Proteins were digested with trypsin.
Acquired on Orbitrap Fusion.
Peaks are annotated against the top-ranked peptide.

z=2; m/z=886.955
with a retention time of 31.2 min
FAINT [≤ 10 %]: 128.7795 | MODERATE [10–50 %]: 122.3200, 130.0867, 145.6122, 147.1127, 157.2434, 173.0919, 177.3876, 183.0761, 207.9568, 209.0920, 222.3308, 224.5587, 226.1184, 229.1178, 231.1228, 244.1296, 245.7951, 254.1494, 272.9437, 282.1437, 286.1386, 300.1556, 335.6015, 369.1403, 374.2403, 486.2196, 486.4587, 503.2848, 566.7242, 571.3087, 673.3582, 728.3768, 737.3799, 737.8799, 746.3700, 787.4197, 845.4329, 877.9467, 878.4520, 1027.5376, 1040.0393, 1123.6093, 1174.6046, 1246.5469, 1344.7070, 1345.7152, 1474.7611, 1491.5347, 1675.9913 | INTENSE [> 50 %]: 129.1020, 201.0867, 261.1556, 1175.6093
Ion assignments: 147.1127: y1 +K | 261.1556: y2 +N | 374.2403: y3 +L | 503.2848: y4 +E | 746.3700: y6 +NE | 845.4329: y7 +V | 1174.6046: y10 +SNK | 1344.7070: y12 +GL | 737.3799: y13++ +E | 201.0867: b2 +EA | 300.1556: b3 +V | 486.2196: b5 +EG | 1027.5376: b10 | 129.1020: y1-H2O | 130.0867: y1-NH3 | 244.1296: y2-NH3 | 728.3768: y13-H2O++ | 183.0761: b2-H2O | 282.1437: b3-H2O | 173.0919: a2 | 877.9467: precursor-H2O++ | 229.1178: internal VE | 286.1386: internal VEG | 737.8799: y13++ 13C
ID: EAVEGLSNKVNEELNK, probability 99%
Formula: C74H125N21O29; Backbone bonds with an ion: 11 of 15; Precursor neutral mass: 1771.895 Da